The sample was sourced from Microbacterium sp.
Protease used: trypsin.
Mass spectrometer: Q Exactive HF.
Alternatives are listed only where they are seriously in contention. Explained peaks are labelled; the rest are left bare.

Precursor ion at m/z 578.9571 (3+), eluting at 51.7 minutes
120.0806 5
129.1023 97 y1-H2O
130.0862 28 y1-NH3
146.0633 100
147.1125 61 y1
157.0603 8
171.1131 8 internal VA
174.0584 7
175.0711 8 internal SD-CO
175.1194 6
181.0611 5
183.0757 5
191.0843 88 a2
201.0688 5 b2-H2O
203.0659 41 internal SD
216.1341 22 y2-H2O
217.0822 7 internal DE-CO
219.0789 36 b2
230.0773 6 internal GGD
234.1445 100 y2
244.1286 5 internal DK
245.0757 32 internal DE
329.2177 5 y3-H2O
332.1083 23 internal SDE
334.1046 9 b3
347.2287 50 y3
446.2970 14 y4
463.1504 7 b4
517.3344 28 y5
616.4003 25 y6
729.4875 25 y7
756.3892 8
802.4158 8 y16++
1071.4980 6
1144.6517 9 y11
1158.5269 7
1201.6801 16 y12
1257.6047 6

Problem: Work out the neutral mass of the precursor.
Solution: It is 1733.849 Da, since (m/z − 1.00728) × 3 gives that value.

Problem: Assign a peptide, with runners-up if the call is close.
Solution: MSDEAGGDDKLVAVLSK (secure, 99%)

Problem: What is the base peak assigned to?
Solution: The ion y2 gives the peak at m/z 234.1445; it corresponds to the last 2 residues (SK), charge 1+.